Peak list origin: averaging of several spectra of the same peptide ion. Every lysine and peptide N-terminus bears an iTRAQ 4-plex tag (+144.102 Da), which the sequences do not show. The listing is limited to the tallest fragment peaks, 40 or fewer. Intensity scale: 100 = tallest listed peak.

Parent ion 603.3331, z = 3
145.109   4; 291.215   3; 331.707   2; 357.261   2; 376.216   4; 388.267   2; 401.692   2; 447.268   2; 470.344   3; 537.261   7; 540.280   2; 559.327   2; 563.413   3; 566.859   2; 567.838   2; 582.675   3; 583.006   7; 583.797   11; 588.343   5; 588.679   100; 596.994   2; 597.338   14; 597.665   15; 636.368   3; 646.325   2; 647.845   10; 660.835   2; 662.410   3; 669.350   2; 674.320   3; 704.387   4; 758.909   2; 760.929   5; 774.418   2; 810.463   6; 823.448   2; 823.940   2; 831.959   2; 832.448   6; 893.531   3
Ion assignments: {"291.22": "y1 +K", "563.41": "y2 +K", "893.53": "y5 +NSE", "447.27": "y5²⁺", "567.84": "y7²⁺ +QI", "636.37": "y8²⁺ +H", "758.91": "y10²⁺ +MN", "537.26": "b3 +FMN", "674.32": "b4 +H", "401.69": "b5²⁺ +Q", "559.33": "y7-NH3²⁺", "646.33": "a4", "145.11": "intact tag"}
Top hit: FMNHQINSEKK, very strong, 99%

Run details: Source organism: Plasmodium falciparum. Frag. method: HCD.